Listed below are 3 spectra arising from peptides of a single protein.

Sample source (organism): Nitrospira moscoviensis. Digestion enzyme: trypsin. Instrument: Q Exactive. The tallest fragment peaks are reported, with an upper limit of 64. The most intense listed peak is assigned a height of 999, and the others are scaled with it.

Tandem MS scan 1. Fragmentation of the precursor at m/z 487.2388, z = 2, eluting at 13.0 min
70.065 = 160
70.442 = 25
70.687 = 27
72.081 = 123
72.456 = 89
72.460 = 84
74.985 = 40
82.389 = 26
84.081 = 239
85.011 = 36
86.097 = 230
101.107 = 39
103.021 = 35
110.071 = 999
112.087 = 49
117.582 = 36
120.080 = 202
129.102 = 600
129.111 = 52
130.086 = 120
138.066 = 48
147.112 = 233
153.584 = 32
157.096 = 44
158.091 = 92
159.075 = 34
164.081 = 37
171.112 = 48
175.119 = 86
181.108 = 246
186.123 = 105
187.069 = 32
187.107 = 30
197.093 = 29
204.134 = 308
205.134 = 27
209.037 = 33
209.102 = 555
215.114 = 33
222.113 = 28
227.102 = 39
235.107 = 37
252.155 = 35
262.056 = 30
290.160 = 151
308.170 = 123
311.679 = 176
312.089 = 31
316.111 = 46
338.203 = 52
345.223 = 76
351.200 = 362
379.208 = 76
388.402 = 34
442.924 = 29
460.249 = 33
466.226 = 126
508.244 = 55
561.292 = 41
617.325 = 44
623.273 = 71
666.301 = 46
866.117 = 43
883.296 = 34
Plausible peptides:
1. HAVAEN[Deamidated]FGK [almost certain, 99%]
Fragment annotation: 147.112 = y1, 204.134 = y2, 351.200 = y3, 466.226 = y4, 666.301 = y6, 209.102 = b2, 308.170 = b3, 379.208 = b4, 508.244 = b5, 623.273 = b6, 129.102 = y1-H2O, 130.086 = y1-NH3, 186.123 = y2-H2O, 187.107 = y2-NH3, 290.160 = b3-H2O, 181.108 = a2, 171.112 = internal-AV, 316.111 = internal-AEN[Deamidated], 72.081 = immonium V, 84.081 = immonium K-NH3, 101.107 = immonium K, 110.071 = immonium H, 120.080 = immonium F

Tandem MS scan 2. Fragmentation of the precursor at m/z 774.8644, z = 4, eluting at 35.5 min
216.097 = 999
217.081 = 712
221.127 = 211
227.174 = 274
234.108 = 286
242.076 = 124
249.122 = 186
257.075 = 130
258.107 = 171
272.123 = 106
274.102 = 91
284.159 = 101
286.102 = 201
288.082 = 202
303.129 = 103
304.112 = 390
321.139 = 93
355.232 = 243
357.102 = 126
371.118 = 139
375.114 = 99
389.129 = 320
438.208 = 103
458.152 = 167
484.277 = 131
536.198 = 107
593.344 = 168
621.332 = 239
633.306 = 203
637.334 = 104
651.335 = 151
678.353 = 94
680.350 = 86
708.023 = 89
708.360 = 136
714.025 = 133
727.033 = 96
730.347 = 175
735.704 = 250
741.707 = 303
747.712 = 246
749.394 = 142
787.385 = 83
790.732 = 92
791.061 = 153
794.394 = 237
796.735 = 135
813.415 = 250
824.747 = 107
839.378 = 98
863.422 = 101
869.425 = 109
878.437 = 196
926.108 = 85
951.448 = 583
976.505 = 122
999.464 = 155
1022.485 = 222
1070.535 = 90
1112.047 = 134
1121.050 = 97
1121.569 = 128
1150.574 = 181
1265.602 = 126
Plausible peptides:
1. LIQEHGASDAKN[Deamidated]GHKPAPVSTTFTDGDSQS [highly likely, 95%]
Fragment annotation: 234.108 = y2, 321.139 = y3, 227.174 = b2, 355.232 = b3, 484.277 = b4, 621.332 = b5, 678.353 = b6, 749.394 = b7, 951.448 = b9, 1022.485 = b10, 1150.574 = b11, 1265.602 = b12, 633.306 = b12++, 730.347 = b14++, 794.394 = b15++, 878.437 = b17++, 976.505 = b19++, 651.335 = b19+++, 680.350 = b20+++, 1070.535 = b21++, 714.025 = b21+++, 1121.050 = b22++, 747.712 = b22+++, 796.735 = b23+++, 926.108 = b27+++, 216.097 = y2-H2O, 217.081 = y2-NH3, 303.129 = y3-H2O, 304.112 = y3-NH3, 869.425 = b17-H2O++, 1112.047 = b22-H2O++, 221.127 = internal-TF-CO, 249.122 = internal-TF, 258.107 = internal-QE, 274.102 = internal-ASD, 284.159 = internal-PVS, 288.082 = internal-DGD, 375.114 = internal-DGDS, 389.129 = internal-TDGD, 438.208 = internal-KN[Deamidated]GH

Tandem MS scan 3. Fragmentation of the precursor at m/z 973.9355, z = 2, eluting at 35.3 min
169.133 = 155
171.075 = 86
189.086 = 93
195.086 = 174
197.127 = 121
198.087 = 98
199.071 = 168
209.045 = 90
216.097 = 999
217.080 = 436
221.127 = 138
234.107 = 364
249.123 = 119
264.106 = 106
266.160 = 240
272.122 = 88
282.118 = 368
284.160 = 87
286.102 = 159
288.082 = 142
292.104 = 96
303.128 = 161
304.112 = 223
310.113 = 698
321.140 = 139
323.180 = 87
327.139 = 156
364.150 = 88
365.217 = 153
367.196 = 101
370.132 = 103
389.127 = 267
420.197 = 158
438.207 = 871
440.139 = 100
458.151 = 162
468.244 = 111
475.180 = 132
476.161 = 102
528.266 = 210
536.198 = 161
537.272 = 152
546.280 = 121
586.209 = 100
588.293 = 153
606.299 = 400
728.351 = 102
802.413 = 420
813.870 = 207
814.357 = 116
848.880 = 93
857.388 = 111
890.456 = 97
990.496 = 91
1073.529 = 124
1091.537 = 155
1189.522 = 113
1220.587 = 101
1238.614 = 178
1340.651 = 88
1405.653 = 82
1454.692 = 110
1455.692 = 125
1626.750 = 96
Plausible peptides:
1. N[Deamidated]GHKPAPVSTTFTDGDSQS [almost certain, 98%]
Fragment annotation: 234.107 = y2, 321.140 = y3, 310.113 = b3, 438.207 = b4, 606.299 = b6, 802.413 = b8, 990.496 = b10, 1091.537 = b11, 546.280 = b11++, 1238.614 = b12, 1454.692 = b14, 1626.750 = b16, 813.870 = b16++, 857.388 = b17++, 216.097 = y2-H2O, 217.080 = y2-NH3, 303.128 = y3-H2O, 304.112 = y3-NH3, 475.180 = y5-H2O, 476.161 = y5-NH3, 292.104 = b3-H2O, 420.197 = b4-H2O, 588.293 = b6-H2O, 1073.529 = b11-H2O, 537.272 = b11-H2O++, 1220.587 = b12-H2O, 848.880 = b17-NH3++, 282.118 = a3, 169.133 = internal-PV-CO, 171.075 = internal-ST-H2O, 189.086 = internal-ST, 195.086 = internal-GH, 197.127 = internal-PV, 221.127 = internal-TF-CO, 249.123 = internal-TF, 266.160 = internal-HK, 284.160 = internal-PVS, 288.082 = internal-DGD, 323.180 = internal-GHK, 364.150 = internal-FTD, 365.217 = internal-PAPV, 389.127 = internal-TDGD, 1455.692 = b14 isotope

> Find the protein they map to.
Uncharacterized protein (NITMOv2_4574, A0A0K2GK18).

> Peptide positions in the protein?
HAVAENFGK (190-198), LIQEHGASDAKNGHKPAPVSTTFTDGDSQS (216-245), NGHKPAPVSTTFTDGDSQS (227-245).

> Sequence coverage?
Sequence coverage: 39/245 residues, 16%.